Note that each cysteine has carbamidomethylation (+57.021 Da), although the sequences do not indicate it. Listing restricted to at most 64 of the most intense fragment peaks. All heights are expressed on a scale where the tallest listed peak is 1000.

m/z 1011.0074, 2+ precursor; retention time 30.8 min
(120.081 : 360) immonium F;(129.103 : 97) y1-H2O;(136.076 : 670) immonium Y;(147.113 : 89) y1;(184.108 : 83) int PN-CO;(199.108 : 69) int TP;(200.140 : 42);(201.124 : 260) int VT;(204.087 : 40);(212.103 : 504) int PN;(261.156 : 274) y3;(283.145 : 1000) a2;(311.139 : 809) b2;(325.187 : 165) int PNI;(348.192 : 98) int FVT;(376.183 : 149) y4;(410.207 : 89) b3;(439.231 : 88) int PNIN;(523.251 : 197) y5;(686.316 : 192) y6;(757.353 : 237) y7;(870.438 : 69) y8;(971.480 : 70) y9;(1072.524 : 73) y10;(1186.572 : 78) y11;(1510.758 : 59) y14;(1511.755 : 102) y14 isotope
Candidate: YFVTPNINTTIAYFDGGK
Confidence in the match: 99%
PTMs: none
Chemical formula: C95H137N21O28
Theoretical neutral mass: 2019.9942 Da
Precursor error: +3.0 ppm
Bond coverage: 13 of 17
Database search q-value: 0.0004
Measured neutral mass: 2020.000 Da
Order not shown by the fragments: Y1-F2, P5-I7

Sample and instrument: Proteolytic enzyme: trypsin. MS/MS acquired on Q Exactive.